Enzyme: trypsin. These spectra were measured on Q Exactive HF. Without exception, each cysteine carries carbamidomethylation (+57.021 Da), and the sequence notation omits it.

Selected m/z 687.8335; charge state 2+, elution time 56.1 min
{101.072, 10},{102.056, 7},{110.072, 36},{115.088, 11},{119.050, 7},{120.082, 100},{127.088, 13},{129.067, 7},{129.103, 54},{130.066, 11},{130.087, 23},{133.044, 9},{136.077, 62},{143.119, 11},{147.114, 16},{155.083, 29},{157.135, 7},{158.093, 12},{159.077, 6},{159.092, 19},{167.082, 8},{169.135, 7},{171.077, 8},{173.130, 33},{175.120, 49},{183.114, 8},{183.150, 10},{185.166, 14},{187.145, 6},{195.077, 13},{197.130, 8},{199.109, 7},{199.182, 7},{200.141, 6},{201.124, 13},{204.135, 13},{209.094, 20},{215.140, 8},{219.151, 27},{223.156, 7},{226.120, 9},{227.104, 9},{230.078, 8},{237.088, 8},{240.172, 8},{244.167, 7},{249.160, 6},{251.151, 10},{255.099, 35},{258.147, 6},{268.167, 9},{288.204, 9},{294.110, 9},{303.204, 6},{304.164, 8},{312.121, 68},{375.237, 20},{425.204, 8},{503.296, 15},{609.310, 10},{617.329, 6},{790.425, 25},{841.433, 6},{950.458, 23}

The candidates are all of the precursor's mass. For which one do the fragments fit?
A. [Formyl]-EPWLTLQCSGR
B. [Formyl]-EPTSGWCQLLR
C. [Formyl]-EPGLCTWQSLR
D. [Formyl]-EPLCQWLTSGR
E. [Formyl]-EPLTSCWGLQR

Selected: C, [Formyl]-EPGLCTWQSLR.

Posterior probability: 0.85
Fragment ions: y1 = 175.12 | y2 = 288.20 | y3 = 375.24 | y4 = 503.30 | y6 = 790.43 | y7 = 950.46 | y10^2 = 609.31 | b2 = 255.10 | b3 = 312.12 | b4 = 425.20 | y1-NH3 = 158.09 | b2-H2O = 237.09 | b3-H2O = 294.11 | a2 = 227.10 | int. PGL = 268.17 | imm(Q) = 101.07 | imm(E) = 102.06 | imm(C(cam)) = 133.04 | imm(W) = 159.09